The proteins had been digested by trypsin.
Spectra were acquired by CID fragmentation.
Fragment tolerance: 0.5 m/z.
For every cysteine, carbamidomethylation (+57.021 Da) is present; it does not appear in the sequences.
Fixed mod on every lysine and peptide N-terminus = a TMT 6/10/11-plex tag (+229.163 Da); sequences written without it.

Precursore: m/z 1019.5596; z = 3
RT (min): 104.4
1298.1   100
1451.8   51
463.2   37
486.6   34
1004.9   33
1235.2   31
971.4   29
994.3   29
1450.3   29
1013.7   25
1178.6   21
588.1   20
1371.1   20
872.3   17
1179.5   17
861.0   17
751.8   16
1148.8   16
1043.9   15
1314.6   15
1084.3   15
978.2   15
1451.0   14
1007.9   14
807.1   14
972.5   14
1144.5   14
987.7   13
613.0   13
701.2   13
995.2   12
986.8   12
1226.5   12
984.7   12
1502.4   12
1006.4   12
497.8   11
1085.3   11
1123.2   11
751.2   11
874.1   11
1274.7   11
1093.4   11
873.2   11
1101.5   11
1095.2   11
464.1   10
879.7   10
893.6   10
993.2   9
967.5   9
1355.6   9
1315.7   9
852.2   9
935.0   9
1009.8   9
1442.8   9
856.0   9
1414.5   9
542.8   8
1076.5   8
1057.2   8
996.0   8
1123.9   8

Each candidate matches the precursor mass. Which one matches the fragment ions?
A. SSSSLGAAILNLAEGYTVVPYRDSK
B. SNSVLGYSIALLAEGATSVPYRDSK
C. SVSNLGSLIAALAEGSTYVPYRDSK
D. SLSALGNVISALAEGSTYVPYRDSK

D, sequence SLSALGNVISALAEGSTYVPYRDSK.

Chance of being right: 99%
Assignments: 463.2 -> y(2), 464.1 -> y(2)+i, 497.8 -> y(6)²⁺, 588.1 -> b(4), 701.2 -> b(5), 872.3 -> b(7), 873.2 -> b(7)+i, 971.4 -> b(8), 972.5 -> b(8)+i, 986.8 -> y(16)²⁺, 994.3 -> y(6), 995.2 -> y(6)+i, 1013.7 -> p-H2O³⁺, 1043.9 -> y(17)²⁺, 1093.4 -> y(7), 1178.6 -> y(20)²⁺, 1235.2 -> y(21)²⁺, 1298.1 -> b(23)²⁺, 1314.6 -> y(23)²⁺, 1355.6 -> b(12), 1371.1 -> y(24)²⁺